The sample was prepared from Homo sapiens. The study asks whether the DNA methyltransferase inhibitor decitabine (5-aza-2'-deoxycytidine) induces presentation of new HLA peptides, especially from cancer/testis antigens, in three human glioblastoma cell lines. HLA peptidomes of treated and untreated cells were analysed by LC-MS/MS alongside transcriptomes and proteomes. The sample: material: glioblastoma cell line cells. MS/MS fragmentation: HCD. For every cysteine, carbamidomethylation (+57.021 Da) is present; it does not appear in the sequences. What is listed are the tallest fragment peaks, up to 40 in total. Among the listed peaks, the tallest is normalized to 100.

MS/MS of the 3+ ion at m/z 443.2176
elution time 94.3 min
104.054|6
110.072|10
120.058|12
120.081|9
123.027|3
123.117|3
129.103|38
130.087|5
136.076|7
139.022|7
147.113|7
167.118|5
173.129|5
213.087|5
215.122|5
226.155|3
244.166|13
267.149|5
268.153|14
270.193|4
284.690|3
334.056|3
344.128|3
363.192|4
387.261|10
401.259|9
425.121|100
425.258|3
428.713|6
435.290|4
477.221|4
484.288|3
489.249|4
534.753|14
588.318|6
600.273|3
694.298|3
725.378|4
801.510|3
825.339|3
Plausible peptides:
  KMPDMHVNMPK (confidence 99%)
Mods: none
Theoretical neutral mass: 1326.6247 Da
Mass error: +4.7 ppm
Explained intensity: 37%
From protein: Neuroblast differentiation-associated protein AHNAK (AHNAK, Q09666)
Organism: Homo sapiens
Precursor neutral mass: 1326.631 Da
Stretches of unproven order: P3-D4
What each peak is:
- y1-H2O, 129.103
- y9^2, 534.753
- y2, 244.166
- immonium H, 110.072
- y1, 147.113
- immonium M, 104.054
- y5, 588.318
- y7^2, 428.713
- y1-NH3, 130.087
- y6^2, 363.192
- y4, 489.249
- y6, 725.378
- b8^2, 477.221
- y2-H2O, 226.155
- internal PDMHVN, 694.298
- y10^2, 600.273
- internal MPD, 344.128